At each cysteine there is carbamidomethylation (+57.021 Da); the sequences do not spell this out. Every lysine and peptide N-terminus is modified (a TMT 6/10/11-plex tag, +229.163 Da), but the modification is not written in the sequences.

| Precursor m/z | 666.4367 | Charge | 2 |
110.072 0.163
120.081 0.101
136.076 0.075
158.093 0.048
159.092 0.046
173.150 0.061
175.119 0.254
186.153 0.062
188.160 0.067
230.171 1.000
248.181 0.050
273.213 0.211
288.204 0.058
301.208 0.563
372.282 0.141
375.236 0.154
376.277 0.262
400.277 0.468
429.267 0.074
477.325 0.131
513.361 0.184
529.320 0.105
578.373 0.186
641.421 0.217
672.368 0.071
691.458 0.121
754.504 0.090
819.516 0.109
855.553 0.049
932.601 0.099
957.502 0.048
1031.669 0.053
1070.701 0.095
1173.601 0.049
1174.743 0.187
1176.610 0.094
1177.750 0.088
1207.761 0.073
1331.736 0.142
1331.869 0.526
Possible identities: {"AVIQLTTK": "99%"}
Calculated monoisotopic mass: 1330.8590 Da
Error: -0.1 ppm
Share of listed intensity explained: 67%
Bond coverage: 7 of 7
Protein match: Protein HID1 (HID1, Q8IV36)
Protein positions: 13-20
Protein's organism: Homo sapiens
Measured neutral mass: 1330.859 Da
Labelled peaks:
110.072 0.163 ?
120.081 0.101 ?
136.076 0.075 ?
158.093 0.048 ?
159.092 0.046 ?
173.150 0.061 ?
175.119 0.254 ?
186.153 0.062 ?
188.160 0.067 ?
230.171 1.000 whole tag
248.181 0.050 ?
273.213 0.211 a1
288.204 0.058 ?
301.208 0.563 b1
372.282 0.141 a2
375.236 0.154 ?
376.277 0.262 y1
400.277 0.468 b2
429.267 0.074 ?
477.325 0.131 y2
513.361 0.184 b3
529.320 0.105 ?
578.373 0.186 y3
641.421 0.217 b4
672.368 0.071 ?
691.458 0.121 y4
754.504 0.090 b5
819.516 0.109 y5
855.553 0.049 b6
932.601 0.099 y6
957.502 0.048 ?
1031.669 0.053 y7
1070.701 0.095 ?
1173.601 0.049 ?
1174.743 0.187 ?
1176.610 0.094 ?
1177.750 0.088 ?
1207.761 0.073 ?
1331.736 0.142 ?
1331.869 0.526 prec

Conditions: Species sampled: Homo sapiens. Sample details: strain: iPSC line with NKX2-1 GFP and SFTPC tdTomato reporters; material: iPSC-derived alveolar epithelial type 2 cells; genotype: doxycycline-inducible KRAS G12D in AAVS1; extract: whole proteome; tmt mix: doxycycline vs vehicle. Peptides were produced with trypsin as the protease. The measurements were made on Q Exactive HF-X. These are deconvoluted peaks, so an ion of higher charge, the precursor included, can appear at its 1+ m/z.